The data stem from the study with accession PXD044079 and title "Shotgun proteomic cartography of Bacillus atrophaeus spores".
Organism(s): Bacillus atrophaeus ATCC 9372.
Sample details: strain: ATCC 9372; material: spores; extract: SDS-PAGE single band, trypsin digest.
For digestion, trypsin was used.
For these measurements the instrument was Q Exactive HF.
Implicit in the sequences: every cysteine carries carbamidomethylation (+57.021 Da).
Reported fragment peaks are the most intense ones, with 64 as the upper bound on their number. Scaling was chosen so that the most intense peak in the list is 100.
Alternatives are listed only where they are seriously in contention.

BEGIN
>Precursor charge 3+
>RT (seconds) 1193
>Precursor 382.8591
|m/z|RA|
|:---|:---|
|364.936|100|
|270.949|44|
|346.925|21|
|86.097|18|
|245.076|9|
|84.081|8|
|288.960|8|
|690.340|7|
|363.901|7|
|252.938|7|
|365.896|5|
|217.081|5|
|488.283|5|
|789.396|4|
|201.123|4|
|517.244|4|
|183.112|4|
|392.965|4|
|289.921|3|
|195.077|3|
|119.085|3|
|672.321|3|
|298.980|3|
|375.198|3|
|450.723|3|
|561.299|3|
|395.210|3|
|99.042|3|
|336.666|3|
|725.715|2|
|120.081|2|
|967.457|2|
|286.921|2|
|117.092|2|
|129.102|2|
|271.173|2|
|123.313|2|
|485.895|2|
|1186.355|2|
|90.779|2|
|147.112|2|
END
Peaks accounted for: 147.11 = y1 +K | 561.30 = y4 +EER | 690.34 = y5 +E | 789.40 = y6 +V | 395.21 = y6++ | 517.24 = y8++ +DE | 129.10 = y1-H2O | 672.32 = y5-H2O | 336.67 = y5-H2O++ | 450.72 = y7-H2O++ | 201.12 = a2 | 84.08 = Imm-K-NH3 | 86.10 = Imm-L/I
Match: LDEVEEERK
Estimated probability: 0.99
PTMs: none; Formula: C47H79N13O20; Precursor mass error: -0.8 ppm; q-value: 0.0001; Measured neutral mass: 1145.555 Da; Stretches of unproven order: D2-E3, E6-R8